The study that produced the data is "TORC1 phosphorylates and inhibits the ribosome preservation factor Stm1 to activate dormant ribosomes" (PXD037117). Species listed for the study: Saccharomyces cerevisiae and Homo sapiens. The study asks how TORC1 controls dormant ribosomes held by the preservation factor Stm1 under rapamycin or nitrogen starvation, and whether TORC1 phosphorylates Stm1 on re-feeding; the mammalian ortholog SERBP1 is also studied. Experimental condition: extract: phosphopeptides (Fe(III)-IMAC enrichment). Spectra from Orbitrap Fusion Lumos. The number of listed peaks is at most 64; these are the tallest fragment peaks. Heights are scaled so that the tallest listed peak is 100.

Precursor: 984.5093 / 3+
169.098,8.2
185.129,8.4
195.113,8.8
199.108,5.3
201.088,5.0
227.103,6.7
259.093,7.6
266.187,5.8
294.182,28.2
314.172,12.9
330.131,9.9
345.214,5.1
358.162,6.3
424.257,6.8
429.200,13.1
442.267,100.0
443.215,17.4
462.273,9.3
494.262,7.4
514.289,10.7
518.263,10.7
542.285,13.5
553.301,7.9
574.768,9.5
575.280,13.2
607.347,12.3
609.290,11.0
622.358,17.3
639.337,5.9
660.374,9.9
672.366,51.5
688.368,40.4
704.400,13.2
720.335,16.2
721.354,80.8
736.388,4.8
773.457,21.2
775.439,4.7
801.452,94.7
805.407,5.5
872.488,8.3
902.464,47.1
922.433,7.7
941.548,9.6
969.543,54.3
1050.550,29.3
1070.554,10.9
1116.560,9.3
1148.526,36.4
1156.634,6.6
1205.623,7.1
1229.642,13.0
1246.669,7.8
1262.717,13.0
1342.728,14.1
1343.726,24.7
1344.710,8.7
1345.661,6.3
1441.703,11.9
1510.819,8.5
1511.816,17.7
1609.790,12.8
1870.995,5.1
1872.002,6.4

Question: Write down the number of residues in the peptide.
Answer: Length: 28 residues.

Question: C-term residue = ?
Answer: Residue: lysine (K).

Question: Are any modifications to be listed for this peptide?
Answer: Modified: yes (phosphorylation on T24).

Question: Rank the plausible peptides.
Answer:
1) LAEEVPPPPEGLIPAPPVPETTPT(ph)PPTK (0.95)

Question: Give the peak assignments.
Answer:
442.27,y4
721.35,y13(2+)
672.37,y13-H3PO4(2+)
1148.53,y10
1050.55,y10-H3PO4
294.18,internal VPP
1343.73,y13-H3PO4
1511.82,y15-H3PO4
443.22,b4
622.36,y6-H3PO4
720.34,y6
1342.73,b13
542.29,b5
575.28,internal PPPPEG
429.20,internal AEEV
1229.64,b12
314.17,b3
1609.79,y15
607.35,internal PPEGLI
1441.70,y13
514.29,a5
518.26,internal PPPPE
330.13,internal AEE
574.77,y10(2+)
1116.56,b11
462.27,internal PAPPV
195.11,internal PP
1344.71,y13-H3PO4 13C
1510.82,b15
185.13,b2
169.10,internal PA
1246.67,y12-H3PO4
922.43,y8
259.09,internal EE
494.26,internal PPEGL
1205.62,y23(2+)
424.26,y4-H2O
227.10,internal PE
1156.63,y23-H3PO4(2+)
358.16,internal EEV
639.34,b6
805.41,y15(2+)
199.11,internal TP
345.21,y3
201.09,internal AE
736.39,b7

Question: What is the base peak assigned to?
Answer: At m/z 442.267 the ion is y4, which denotes the last 4 residues (PPTK), charge 1+.

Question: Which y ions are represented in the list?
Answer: y3, y4, y6, y8, y10, y13, y15 and y23.

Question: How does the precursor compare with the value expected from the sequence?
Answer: Theoretical m/z 984.5066; mass error +2.7 ppm.